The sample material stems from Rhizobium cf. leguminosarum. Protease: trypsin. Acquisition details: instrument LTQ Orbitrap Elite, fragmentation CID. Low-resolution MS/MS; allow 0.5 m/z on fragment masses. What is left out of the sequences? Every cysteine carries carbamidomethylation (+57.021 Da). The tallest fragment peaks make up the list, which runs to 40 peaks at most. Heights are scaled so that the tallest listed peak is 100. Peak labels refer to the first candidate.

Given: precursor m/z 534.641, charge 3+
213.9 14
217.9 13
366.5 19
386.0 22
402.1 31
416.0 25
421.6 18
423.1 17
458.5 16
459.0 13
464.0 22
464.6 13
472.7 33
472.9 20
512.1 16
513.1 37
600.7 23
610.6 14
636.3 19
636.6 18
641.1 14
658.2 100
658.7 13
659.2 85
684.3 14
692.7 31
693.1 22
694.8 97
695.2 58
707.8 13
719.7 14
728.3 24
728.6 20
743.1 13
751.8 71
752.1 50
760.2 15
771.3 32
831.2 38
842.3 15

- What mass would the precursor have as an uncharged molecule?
  1600.901 Da. Working: subtract the proton mass 1.00728 from the m/z, then multiply by 3.

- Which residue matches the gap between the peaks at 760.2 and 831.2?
  A difference of 71.0 is observed; it matches alanine (A), residue mass 71.0.

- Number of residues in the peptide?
  A total of 16 residues.

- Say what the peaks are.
  b(2) (213.9); y(2) (217.9); y(4) (402.1); b(9) 2+ (416.0); y(8) 2+ (421.6); b(10) 2+ (472.7); y(5)-H2O (512.1); b(12) 2+ (600.7); y(12) 2+ (610.6); b(13) 2+ (636.3); y(6) (658.2); b(14) 2+ (692.7); y(14) 2+ (694.8); b(15) 2+ (728.3); y(15) 2+ (751.8); b(8) (760.2); y(7) (771.3); b(9) (831.2); y(8) (842.3)

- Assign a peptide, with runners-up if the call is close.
  VNAPHGAIALQQALAK (prob. 99%)

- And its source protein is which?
  DUF72 domain-containing protein (A4U53_05745, A0A179BES8, Rhizobium leguminosarum), residues 253 to 268 (other genes whose proteins hold it: 15).

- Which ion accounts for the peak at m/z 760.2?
  The peak at m/z 760.2 is b(8): the first 8 residues (VNAPHGAI), charge 1+.